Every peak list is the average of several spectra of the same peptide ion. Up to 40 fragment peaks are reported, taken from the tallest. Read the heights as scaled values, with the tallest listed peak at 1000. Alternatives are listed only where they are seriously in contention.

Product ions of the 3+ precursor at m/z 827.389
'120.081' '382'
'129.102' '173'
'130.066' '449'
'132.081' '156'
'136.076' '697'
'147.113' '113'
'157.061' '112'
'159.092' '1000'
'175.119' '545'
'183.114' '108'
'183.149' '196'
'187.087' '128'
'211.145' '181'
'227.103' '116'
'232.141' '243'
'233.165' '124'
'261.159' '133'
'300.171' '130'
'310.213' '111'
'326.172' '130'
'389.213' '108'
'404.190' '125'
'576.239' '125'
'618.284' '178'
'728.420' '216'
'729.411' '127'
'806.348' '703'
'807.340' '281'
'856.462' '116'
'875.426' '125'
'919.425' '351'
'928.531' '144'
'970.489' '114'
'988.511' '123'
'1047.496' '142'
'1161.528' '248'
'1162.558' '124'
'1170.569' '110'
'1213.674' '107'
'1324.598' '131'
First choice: SNN[Deamidated]GSSPLVLWYNQLGMNDVDR [favoured]; alternatively SN[Deamidated]NGSSPLVLWYNQLGMNDVDR [outside chance]
The site of the modification is ambiguous.
Protein: Phosphoenolpyruvate synthase (ppsA, P23538); Location: 2-23; Taxon: Escherichia coli
Explained peaks (best match): {"175.119": "y1", "389.213": "y3", "618.284": "y5", "806.348": "y7", "919.425": "y8", "1047.496": "y9", "1161.528": "y10", "1324.598": "y11", "970.489": "b10", "183.149": "internal PL-CO", "211.145": "internal PL", "300.171": "internal LW", "310.213": "internal PLV", "136.076": "imm(Y)", "159.092": "imm(W)", "807.340": "y7 M+1"}

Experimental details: Biological source: Escherichia coli. Fragmentation = HCD.